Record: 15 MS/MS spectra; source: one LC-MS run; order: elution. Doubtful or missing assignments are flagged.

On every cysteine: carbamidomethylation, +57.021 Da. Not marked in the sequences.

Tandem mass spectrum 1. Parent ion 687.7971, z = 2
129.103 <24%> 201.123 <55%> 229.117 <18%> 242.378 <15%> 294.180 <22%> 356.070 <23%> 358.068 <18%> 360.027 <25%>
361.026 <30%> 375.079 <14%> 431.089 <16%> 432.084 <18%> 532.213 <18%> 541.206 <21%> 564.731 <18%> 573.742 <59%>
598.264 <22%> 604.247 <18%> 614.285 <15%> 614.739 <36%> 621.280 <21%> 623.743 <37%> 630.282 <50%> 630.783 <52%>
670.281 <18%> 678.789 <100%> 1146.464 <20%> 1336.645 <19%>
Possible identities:
1) DIAGDENKAEFK + a calcium ion in place of two protons (+37.947 Da) (site open) [40%]
2) something unlisted [60%]
Peak assignments: 294.180 is y2 | 532.213 is y4 | 1146.464 is y10 | 573.742 is y10²⁺ | 630.282 is y11²⁺ | 229.117 is b2 | 541.206 is b10²⁺ | 614.739 is b11²⁺ | 129.103 is y1-H2O | 564.731 is y10-H2O²⁺ | 621.280 is y11-H2O²⁺ | 201.123 is a2 | 678.789 is p-H2O²⁺ | 630.783 is y11²⁺ 13C

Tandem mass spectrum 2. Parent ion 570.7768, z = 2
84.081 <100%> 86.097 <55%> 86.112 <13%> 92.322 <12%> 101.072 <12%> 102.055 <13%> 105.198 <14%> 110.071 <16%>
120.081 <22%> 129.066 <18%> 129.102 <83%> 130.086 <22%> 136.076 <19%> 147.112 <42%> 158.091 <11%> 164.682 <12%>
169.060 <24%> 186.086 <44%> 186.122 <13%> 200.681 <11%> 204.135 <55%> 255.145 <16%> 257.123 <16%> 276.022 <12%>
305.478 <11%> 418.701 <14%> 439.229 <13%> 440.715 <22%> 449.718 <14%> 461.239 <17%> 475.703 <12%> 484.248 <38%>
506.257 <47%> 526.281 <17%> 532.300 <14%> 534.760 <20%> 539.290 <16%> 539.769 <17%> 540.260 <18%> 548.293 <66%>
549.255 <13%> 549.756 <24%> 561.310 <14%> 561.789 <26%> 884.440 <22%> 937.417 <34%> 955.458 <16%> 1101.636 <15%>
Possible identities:
1) GQATISEIDGK plus a sodium ion in place of a proton (+21.982 Da), site not determined [35%]
2) something unlisted [65%]
Peak assignments: 147.112 is y1 | 204.135 is y2 | 884.440 is y8 | 955.458 is y9 | 186.086 is b2 | 257.123 is b3 | 937.417 is b9 | 129.102 is y1-H2O | 130.086 is y1-NH3 | 186.122 is y2-H2O | 169.060 is b2-NH3 | 158.091 is a2 | 84.081 is imm. K-NH3 | 86.097 is imm. L/I | 101.072 is imm. Q

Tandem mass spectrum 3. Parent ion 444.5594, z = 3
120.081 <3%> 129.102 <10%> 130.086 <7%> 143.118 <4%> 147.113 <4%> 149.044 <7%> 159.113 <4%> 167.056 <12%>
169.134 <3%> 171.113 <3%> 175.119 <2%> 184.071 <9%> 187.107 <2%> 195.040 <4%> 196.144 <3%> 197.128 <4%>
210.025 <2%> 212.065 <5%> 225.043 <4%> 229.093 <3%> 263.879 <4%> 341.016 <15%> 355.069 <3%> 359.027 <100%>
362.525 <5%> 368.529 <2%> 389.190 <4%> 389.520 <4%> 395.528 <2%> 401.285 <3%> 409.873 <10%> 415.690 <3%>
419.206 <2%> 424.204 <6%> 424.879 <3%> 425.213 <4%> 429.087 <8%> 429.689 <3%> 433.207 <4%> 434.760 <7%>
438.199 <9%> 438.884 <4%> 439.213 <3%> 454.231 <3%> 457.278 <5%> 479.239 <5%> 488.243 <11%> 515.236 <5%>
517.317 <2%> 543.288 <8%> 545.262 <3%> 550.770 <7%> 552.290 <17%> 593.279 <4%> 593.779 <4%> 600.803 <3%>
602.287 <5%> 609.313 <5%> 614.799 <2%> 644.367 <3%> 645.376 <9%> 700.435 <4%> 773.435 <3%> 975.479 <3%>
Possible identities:
1) NNPVLIGEPGVGK + a calcium ion in place of two protons (+37.947 Da) (site open) [40%]
2) something unlisted [60%]
Peak assignments: 147.113 is y1 | 457.278 is y5 | 454.231 is y9²⁺ | 552.290 is y11²⁺ | 368.529 is y11³⁺ | 609.313 is y12²⁺ | 229.093 is b2 | 425.213 is b4 | 129.102 is y1-H2O | 130.086 is y1-NH3 | 187.107 is y2-NH3 | 543.288 is y11-H2O²⁺ | 600.803 is y12-NH3²⁺ | 212.065 is b2-NH3 | 438.884 is p-NH3³⁺

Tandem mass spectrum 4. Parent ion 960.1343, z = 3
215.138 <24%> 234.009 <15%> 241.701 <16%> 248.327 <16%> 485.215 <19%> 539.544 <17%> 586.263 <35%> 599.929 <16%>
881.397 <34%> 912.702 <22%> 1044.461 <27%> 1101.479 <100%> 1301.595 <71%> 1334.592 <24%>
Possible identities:
1) TLEPDKGTISYGSNISIGYYDQEQAK isolated at M+1 [60%]
2) something unlisted [40%]
Peak assignments: 881.397 is y7 | 1044.461 is y8 | 1101.479 is y9 | 1301.595 is y11 | 215.138 is b2

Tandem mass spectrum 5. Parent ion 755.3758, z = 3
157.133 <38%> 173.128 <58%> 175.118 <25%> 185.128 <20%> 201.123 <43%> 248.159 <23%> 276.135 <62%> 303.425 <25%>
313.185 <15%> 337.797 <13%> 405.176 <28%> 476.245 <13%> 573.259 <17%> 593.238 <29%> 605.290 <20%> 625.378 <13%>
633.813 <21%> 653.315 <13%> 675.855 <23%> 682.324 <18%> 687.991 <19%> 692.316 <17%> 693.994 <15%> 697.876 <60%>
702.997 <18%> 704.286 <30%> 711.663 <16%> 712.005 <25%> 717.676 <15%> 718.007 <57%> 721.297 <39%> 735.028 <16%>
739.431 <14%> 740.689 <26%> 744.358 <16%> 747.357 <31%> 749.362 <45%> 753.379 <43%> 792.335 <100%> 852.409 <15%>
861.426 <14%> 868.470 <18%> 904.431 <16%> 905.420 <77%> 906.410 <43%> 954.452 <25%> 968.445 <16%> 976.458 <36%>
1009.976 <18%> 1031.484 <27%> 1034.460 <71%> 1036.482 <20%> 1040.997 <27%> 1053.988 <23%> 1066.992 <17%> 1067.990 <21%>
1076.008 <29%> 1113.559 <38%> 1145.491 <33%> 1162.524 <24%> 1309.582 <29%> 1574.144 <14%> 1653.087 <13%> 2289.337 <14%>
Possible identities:
1) IAQTETDKLLNMENLLHSR and a potassium ion in place of a proton (+37.956 Da), position not fixed by the fragments [90%]
Peak assignments: 175.118 is y1 | 625.378 is y5 | 739.431 is y6 | 906.410 is y7 | 753.379 is y12²⁺ | 861.426 is y14²⁺ | 976.458 is y16²⁺ | 693.994 is y17³⁺ | 1076.008 is y18²⁺ | 717.676 is y18³⁺ | 185.128 is b2 | 313.185 is b3 | 852.409 is y14-H2O²⁺ | 1031.484 is y17-H2O²⁺ | 1066.992 is y18-H2O²⁺ | 1036.482 is b18-H2O²⁺ | 157.133 is a2 | 749.362 is p-H2O³⁺

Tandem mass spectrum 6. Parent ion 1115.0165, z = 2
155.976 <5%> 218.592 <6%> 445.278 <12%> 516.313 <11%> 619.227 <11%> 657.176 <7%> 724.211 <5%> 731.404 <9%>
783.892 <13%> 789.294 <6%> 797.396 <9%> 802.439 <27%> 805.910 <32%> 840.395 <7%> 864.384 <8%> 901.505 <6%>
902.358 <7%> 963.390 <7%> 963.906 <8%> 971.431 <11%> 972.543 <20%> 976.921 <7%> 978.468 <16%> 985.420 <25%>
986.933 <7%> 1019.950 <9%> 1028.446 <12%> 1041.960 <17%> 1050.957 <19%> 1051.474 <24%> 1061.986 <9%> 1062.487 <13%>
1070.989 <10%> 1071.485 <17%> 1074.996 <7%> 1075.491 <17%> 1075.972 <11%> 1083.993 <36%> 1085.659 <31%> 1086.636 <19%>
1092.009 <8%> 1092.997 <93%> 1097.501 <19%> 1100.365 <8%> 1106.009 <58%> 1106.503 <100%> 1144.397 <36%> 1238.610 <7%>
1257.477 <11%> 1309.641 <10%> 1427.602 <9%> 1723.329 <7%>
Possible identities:
1) SGETEDSTIADIAVATNAGQIK + a potassium ion in place of a proton (+37.956 Da) (site open) [90%]
Peak assignments: 445.278 is y4 | 516.313 is y5 | 731.404 is y7 | 802.439 is y8 | 901.505 is y9 | 972.543 is y10 | 1238.610 is y12 | 1309.641 is y13 | 805.910 is y16²⁺ | 978.468 is y19²⁺ | 1071.485 is y21²⁺ | 619.227 is b6 | 1144.397 is b11 | 1257.477 is b12 | 1427.602 is b14 | 797.396 is y16-NH3²⁺ | 1062.487 is y21-H2O²⁺ | 789.294 is b8-H2O | 902.358 is b9-H2O | 1106.009 is p-H2O²⁺ | 1106.503 is p-NH3²⁺

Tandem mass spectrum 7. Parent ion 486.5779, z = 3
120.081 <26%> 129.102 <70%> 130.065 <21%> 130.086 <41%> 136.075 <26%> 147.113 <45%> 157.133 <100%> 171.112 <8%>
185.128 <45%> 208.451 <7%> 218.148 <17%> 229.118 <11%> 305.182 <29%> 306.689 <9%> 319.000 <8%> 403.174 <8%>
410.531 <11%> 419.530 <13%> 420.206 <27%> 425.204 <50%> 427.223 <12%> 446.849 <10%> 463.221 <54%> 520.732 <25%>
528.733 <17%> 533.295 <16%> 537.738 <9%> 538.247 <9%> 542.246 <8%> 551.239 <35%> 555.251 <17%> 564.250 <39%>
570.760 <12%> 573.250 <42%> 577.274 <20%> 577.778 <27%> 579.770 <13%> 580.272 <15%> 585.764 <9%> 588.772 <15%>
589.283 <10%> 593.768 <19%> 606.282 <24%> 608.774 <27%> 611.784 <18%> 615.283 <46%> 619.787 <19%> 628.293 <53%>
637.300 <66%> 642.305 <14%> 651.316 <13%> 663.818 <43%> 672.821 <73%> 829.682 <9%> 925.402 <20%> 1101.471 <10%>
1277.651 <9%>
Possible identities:
1) IAPTIYLDIDSAK, carrying a calcium ion in place of two protons (+37.947 Da) at an undetermined site [90%]
Peak assignments: 147.113 is y1 | 218.148 is y2 | 305.182 is y3 | 420.206 is y4 | 533.295 is y5 | 538.247 is y9²⁺ | 588.772 is y10²⁺ | 637.300 is y11²⁺ | 425.204 is y11³⁺ | 672.821 is y12²⁺ | 185.128 is b2 | 129.102 is y1-H2O | 130.086 is y1-NH3 | 403.174 is y4-NH3 | 579.770 is y10-H2O²⁺ | 580.272 is y10-NH3²⁺ | 628.293 is y11-H2O²⁺ | 663.818 is y12-H2O²⁺ | 157.133 is a2 | 229.118 is internal-ID | 136.075 is imm. Y

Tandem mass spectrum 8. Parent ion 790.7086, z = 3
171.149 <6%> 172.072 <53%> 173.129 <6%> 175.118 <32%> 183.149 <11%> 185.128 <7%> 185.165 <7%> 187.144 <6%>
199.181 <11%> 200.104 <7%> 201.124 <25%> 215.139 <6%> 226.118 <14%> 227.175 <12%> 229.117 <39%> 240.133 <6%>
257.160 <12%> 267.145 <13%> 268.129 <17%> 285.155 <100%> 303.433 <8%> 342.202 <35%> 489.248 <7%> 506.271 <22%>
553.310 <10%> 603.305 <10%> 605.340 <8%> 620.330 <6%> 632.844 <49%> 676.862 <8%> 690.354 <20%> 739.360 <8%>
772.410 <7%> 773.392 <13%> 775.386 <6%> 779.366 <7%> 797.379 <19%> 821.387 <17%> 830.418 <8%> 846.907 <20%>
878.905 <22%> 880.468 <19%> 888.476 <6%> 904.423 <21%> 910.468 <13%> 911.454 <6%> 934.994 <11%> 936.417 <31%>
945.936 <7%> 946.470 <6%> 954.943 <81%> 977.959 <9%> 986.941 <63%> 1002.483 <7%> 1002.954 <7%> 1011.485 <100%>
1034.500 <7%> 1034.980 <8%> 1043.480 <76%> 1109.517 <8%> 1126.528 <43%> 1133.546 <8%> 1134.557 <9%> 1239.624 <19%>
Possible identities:
1) NGLLTDDM(+15.99)DDLRDFQVPYAR [99%]
Theoretical neutral mass: 2369.0958 Da
Explained intensity: 69%
Bonds covered: 12 of 19
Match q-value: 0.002
Peak assignments: 175.118 is y1 | 506.271 is y4 | 605.340 is y5 | 880.468 is y7 | 632.844 is y10²⁺ | 690.354 is y11²⁺ | 821.387 is y13²⁺ | 878.905 is y14²⁺ | 936.417 is y15²⁺ | 986.941 is y16²⁺ | 1043.480 is y17²⁺ | 172.072 is b2 | 285.155 is b3 | 489.248 is y4-NH3 | 739.360 is y12-NH3²⁺ | 846.907 is y14-CH4SO²⁺ | 954.943 is y16-CH4SO²⁺ | 1011.485 is y17-CH4SO²⁺ | 267.145 is b3-H2O | 268.129 is b3-NH3 | 257.160 is a3 | 187.144 is internal-LT-CO | 199.181 is internal-LL-CO | 201.124 is internal-DL-CO | 215.139 is internal-LT | 227.175 is internal-LL | 229.117 is internal-DL

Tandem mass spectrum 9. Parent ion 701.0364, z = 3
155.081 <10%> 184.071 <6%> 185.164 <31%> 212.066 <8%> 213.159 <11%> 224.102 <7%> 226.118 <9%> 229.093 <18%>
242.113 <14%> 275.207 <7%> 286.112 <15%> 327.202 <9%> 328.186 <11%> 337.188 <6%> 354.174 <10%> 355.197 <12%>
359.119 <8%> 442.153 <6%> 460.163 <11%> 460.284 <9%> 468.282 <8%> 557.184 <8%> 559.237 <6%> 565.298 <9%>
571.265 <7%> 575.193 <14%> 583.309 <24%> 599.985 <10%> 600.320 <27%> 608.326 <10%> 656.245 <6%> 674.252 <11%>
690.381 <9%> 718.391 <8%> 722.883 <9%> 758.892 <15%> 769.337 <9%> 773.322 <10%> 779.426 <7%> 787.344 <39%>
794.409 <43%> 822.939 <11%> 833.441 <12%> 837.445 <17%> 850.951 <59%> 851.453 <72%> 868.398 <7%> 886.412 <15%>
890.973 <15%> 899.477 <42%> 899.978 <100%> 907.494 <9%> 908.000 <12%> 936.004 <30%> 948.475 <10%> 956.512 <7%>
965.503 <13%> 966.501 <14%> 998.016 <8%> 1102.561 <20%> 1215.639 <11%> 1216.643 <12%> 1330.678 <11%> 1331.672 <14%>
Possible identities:
1) NNGLIALGLREDDELMAVR isolated at M+2 [90%]
Theoretical neutral mass: 2098.0841 Da
Explained intensity: 28%
Bonds covered: 6 of 18
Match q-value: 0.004
Peak assignments: 718.391 is y6 | 758.892 is y13²⁺ | 794.409 is y14²⁺ | 850.951 is y15²⁺ | 907.494 is y16²⁺ | 936.004 is y17²⁺ | 229.093 is b2 | 286.112 is b3 | 212.066 is b2-NH3 | 851.453 is y15²⁺ 13C | 908.000 is y16²⁺ 13C

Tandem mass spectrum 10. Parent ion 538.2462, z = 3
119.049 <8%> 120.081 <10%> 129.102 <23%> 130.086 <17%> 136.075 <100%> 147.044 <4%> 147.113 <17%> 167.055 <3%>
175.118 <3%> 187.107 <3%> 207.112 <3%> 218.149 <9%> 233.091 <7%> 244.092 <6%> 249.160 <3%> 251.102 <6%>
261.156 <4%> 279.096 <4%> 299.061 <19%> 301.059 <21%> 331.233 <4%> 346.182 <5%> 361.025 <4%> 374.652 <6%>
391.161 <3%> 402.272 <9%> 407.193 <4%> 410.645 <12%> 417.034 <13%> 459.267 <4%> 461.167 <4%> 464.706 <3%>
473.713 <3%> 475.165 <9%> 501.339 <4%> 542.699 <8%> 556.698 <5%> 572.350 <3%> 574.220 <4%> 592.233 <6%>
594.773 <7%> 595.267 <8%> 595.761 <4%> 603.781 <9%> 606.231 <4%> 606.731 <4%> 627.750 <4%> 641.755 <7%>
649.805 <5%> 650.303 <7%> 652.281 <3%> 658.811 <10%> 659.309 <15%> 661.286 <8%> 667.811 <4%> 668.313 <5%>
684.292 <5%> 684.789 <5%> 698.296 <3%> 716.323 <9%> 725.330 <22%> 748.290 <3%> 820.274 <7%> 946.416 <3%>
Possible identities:
1) YDQFIDEYVALAK plus a calcium ion in place of two protons (+37.947 Da), site not determined [90%]
Peak assignments: 147.113 is y1 | 218.149 is y2 | 331.233 is y3 | 402.272 is y4 | 501.339 is y5 | 946.416 is y8 | 473.713 is y8²⁺ | 603.781 is y10²⁺ | 667.811 is y11²⁺ | 725.330 is y12²⁺ | 279.096 is b2 | 129.102 is y1-H2O | 130.086 is y1-NH3 | 407.193 is y7-H2O²⁺ | 464.706 is y8-H2O²⁺ | 595.267 is y10-NH3²⁺ | 658.811 is y11-H2O²⁺ | 659.309 is y11-NH3²⁺ | 716.323 is y12-H2O²⁺ | 251.102 is a2 | 244.092 is internal-DQ | 391.161 is internal-DQF | 120.081 is imm. F | 136.075 is imm. Y | 668.313 is y11²⁺ 13C

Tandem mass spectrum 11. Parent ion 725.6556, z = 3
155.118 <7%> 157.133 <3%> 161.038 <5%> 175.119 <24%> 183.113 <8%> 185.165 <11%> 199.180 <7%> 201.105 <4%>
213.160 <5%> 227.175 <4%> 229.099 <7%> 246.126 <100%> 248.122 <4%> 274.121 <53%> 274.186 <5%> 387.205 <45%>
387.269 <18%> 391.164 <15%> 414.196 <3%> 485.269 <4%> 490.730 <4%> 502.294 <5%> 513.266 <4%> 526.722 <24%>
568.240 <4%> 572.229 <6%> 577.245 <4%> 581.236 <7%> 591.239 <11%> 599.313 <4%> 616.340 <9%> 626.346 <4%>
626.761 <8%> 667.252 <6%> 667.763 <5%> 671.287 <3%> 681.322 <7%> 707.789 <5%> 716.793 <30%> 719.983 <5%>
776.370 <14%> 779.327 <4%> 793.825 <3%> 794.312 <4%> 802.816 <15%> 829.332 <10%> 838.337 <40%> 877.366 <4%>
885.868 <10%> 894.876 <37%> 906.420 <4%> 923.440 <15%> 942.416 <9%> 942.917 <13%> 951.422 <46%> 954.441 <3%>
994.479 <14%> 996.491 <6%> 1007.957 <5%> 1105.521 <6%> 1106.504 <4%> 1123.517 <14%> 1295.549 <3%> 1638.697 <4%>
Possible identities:
1) CLLIAGDVGDEAFCNDIVR with a calcium ion in place of two protons (+37.947 Da); the site is not settled [90%]
Peak assignments: 175.119 is y1 | 274.186 is y2 | 387.269 is y3 | 502.294 is y4 | 616.340 is y5 | 776.370 is y6 | 923.440 is y7 | 994.479 is y8 | 1123.517 is y9 | 1295.549 is y11 | 802.816 is y14²⁺ | 838.337 is y15²⁺ | 894.876 is y16²⁺ | 951.422 is y17²⁺ | 1007.957 is y18²⁺ | 274.121 is b2 | 387.205 is b3 | 485.269 is y4-NH3 | 599.313 is y5-NH3 | 906.420 is y7-NH3 | 1105.521 is y9-H2O | 1106.504 is y9-NH3 | 794.312 is y14-NH3²⁺ | 829.332 is y15-H2O²⁺ | 885.868 is y16-H2O²⁺ | 942.416 is y17-H2O²⁺ | 942.917 is y17-NH3²⁺ | 246.126 is a2 | 719.983 is p-NH3³⁺ | 185.165 is internal-IV-CO | 199.180 is internal-LL-CO | 213.160 is internal-IV | 227.175 is internal-LL

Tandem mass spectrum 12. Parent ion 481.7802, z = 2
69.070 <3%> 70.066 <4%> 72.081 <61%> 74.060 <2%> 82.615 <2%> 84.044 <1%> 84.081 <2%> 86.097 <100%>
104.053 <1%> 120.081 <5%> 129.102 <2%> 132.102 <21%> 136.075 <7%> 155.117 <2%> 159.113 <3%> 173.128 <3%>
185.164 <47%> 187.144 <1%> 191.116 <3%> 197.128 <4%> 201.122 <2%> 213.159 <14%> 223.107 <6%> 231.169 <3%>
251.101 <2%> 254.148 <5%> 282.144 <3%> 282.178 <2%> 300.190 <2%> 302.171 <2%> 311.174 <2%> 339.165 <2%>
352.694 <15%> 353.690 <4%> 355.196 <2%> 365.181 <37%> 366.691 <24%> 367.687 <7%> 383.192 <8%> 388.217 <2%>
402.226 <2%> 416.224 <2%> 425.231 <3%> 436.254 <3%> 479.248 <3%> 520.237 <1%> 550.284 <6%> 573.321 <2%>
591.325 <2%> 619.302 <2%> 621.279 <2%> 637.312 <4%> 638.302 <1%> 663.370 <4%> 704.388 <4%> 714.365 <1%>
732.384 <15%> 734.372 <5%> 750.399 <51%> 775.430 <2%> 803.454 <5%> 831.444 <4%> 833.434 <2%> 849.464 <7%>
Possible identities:
1) IVSLAPEVI plus a sodium ion in place of a proton (+21.982 Da), site not determined [90%]
Peak assignments: 132.102 is y1 | 231.169 is y2 | 479.248 is y4 | 550.284 is y5 | 663.370 is y6 | 750.399 is y7 | 849.464 is y8 | 213.159 is b2 | 300.190 is b3 | 732.384 is b7 | 282.178 is b3-H2O | 185.164 is a2 | 704.388 is a7 | 173.128 is internal-SL-CO | 201.122 is internal-SL | 251.101 is internal-E(+21.98)V | 70.066 is imm. P | 72.081 is imm. V | 86.097 is imm. L/I

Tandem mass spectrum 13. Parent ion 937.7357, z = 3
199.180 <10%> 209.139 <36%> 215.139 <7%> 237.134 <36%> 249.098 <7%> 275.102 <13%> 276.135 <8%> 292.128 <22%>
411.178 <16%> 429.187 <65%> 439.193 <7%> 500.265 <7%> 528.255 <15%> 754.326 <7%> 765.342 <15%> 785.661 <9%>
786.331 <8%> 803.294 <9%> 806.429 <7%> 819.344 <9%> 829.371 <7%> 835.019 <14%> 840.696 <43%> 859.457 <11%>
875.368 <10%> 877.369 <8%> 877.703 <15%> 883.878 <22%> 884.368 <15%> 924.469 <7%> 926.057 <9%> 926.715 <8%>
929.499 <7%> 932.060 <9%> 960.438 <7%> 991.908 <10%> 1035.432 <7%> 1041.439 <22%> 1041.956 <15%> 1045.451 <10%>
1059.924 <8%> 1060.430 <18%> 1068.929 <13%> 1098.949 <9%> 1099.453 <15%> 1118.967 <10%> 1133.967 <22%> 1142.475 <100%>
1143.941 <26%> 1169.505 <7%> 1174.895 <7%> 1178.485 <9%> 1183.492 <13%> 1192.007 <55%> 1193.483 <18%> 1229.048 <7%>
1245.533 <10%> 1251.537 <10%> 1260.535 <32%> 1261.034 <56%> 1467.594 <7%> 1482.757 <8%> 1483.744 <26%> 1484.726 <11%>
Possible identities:
1) YQHVSDVTDEAVNQFFQPSESAQF with a potassium ion in place of a proton (+37.956 Da) (unlocalised) [40%]
2) something unlisted [60%]
Peak assignments: 803.294 is y7 | 1467.594 is y12 | 1260.535 is y22²⁺ | 840.696 is y22³⁺ | 292.128 is b2 | 429.187 is b3 | 528.255 is b4 | 829.371 is b7 | 1045.451 is b9 | 1245.533 is b11 | 276.135 is y2-H2O | 1251.537 is y22-H2O²⁺ | 275.102 is b2-NH3 | 411.178 is b3-H2O | 932.060 is p-NH3³⁺ | 439.193 is internal-HVSD | 1261.034 is y22²⁺ 13C

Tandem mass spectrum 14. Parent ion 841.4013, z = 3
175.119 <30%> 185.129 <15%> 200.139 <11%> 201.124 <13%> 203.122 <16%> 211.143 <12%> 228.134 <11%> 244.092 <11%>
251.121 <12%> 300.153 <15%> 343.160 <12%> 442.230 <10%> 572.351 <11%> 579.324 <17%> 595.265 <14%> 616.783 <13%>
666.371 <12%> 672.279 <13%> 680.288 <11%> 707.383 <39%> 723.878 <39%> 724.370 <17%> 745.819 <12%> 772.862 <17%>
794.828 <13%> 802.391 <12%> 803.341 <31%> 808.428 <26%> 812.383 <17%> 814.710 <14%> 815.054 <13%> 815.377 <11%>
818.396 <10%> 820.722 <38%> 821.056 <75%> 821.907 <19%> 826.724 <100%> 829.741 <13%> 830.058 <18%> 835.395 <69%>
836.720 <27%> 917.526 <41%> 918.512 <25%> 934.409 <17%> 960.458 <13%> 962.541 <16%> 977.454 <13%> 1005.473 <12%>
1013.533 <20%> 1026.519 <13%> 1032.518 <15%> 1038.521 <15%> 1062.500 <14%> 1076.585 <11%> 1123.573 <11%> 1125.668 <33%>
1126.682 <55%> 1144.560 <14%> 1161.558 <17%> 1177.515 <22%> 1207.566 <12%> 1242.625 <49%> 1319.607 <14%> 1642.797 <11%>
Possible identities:
1) GVIYTEFIDREEDIMTGIVQR with a calcium ion in place of two protons (+37.947 Da) (unlocalised) [25%]
2) something unlisted [75%]
Peak assignments: 175.119 is y1 | 572.351 is y5 | 917.526 is y8 | 723.878 is y12²⁺ | 616.783 is b10²⁺ | 745.819 is b12²⁺ | 803.341 is b13²⁺ | 1144.560 is y10-NH3 | 772.862 is y13-NH3²⁺ | 794.828 is b13-NH3²⁺ | 835.395 is p-H2O³⁺

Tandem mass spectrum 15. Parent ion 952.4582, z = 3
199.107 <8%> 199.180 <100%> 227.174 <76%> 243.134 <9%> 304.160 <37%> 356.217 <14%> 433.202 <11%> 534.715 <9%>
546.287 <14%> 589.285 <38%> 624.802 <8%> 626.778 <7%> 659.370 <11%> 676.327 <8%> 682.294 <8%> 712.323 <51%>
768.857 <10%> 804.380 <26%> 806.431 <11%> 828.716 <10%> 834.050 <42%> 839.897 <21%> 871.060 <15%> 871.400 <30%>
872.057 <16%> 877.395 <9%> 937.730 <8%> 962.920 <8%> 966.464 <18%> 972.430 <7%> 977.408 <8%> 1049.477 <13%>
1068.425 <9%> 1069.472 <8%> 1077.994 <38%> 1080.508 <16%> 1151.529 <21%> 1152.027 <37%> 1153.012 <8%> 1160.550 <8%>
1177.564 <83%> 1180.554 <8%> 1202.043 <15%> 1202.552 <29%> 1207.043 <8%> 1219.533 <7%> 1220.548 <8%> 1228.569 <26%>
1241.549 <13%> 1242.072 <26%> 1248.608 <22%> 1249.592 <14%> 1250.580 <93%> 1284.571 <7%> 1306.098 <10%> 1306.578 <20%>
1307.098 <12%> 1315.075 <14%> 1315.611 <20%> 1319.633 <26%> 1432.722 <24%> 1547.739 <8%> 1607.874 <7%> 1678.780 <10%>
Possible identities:
1) LLEPTFGGVNLEDIAAPNCFIIEER with a calcium ion in place of two protons (+37.947 Da); the site is not settled [90%]
Peak assignments: 304.160 is y2 | 433.202 is y3 | 546.287 is y4 | 659.370 is y5 | 806.431 is y6 | 966.464 is y7 | 1080.508 is y8 | 1177.564 is y9 | 589.285 is y9²⁺ | 1248.608 is y10 | 624.802 is y10²⁺ | 1319.633 is y11 | 1432.722 is y12 | 1547.739 is y13 | 1049.477 is y18²⁺ | 1077.994 is y19²⁺ | 1151.529 is y20²⁺ | 1202.043 is y21²⁺ | 1250.580 is y22²⁺ | 834.050 is y22³⁺ | 1315.075 is y23²⁺ | 227.174 is b2 | 356.217 is b3 | 1678.780 is b16 | 1160.550 is y9-NH3 | 962.920 is y16-NH3²⁺ | 1069.472 is y19-NH3²⁺ | 1241.549 is y22-H2O²⁺ | 1242.072 is y22-NH3²⁺ | 1306.098 is y23-H2O²⁺ | 1306.578 is y23-NH3²⁺ | 199.180 is a2 | 199.107 is internal-PT | 243.134 is internal-LE | 1152.027 is y20²⁺ 13C | 1202.552 is y21²⁺ 13C

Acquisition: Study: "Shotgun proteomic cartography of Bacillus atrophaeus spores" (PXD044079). Sample from Bacillus atrophaeus ATCC 9372. Sample conditions: strain: ATCC 9372; material: spores; extract: SDS-PAGE single band, trypsin digest. Digest: trypsin. Spectra from Q Exactive HF.